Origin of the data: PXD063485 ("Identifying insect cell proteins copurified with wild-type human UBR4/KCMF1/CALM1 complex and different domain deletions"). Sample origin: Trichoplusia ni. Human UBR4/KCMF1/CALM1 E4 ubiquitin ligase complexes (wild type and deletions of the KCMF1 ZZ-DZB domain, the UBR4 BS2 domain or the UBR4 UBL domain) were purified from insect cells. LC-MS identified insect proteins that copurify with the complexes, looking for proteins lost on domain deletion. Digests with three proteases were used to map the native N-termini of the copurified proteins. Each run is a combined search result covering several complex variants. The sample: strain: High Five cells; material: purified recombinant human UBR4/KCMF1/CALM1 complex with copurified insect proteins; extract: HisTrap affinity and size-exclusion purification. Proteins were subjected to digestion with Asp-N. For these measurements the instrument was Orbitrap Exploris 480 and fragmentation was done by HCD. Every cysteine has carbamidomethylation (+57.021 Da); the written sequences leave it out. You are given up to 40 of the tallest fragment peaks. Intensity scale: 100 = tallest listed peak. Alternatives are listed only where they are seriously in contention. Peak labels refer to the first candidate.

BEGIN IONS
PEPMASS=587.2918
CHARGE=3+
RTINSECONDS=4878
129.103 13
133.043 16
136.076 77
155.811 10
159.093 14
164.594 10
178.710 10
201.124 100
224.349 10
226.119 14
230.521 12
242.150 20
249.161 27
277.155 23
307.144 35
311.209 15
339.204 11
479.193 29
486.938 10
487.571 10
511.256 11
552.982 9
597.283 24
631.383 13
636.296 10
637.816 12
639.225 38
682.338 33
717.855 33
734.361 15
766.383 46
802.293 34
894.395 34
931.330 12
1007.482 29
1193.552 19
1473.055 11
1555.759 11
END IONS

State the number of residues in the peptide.
Peptide length = 15 residues.

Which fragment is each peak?
201.124 = a2, 766.383 = y13^2, 894.395 = y7, 682.338 = y11^2, 717.855 = y12^2, 1007.482 = y8, 597.283 = y9^2, 242.150 = int. AGL, 1193.552 = y9, 133.043 = Imm-C(cam), 734.361 = y6, 159.093 = Imm-W, 226.119 = int. PAG, 511.256 = y13^3, 339.204 = int. IPAG

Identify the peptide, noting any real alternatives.
DIPAGLWLCKECRAA [99%]